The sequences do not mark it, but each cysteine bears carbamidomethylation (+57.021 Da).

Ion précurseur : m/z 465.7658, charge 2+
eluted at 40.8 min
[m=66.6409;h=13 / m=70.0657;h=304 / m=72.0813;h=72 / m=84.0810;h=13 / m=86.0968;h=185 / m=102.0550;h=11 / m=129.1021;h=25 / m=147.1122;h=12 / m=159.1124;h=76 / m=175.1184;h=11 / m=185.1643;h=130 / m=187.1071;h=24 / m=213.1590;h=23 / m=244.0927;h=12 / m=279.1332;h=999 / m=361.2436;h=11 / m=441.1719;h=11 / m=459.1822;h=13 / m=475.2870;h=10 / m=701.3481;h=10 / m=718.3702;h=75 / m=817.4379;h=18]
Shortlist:
1. LVNENTLK: 0.95
Modifications: none
Calculated monoisotopic mass: 929.5182 Da
Error: -1.2 ppm
Share of listed intensity explained: 30%
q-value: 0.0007
From protein: ATP-dependent RNA helicase DDX18 (Ddx18, Q8K363)
Residues whose order the peaks leave open: N3-E4, T6-L7
Assigned peaks: {"y1": 147.1122, "y3": 361.2436, "y4": 475.2870, "y6": 718.3702, "y7": 817.4379, "b2": 213.1590, "y1-H2O": 129.1021, "y6-NH3": 701.3481, "a2": 185.1643, "internal NENT": 459.1822, "imm(V)": 72.0813, "imm(K-NH3)": 84.0810, "imm(L/I)": 86.0968, "imm(E)": 102.0550}

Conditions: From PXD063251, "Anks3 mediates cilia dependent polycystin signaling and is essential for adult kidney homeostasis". The specimen is from Mus musculus. Sample conditions: strain: Pkd1 flox/flox; Pax8rtTA; TetOCre; material: primary kidney cell culture; extract: anti-Anks3 immunoprecipitate, 75 kDa gel band. The proteins had been digested by trypsin. Instrument: Q Exactive Plus.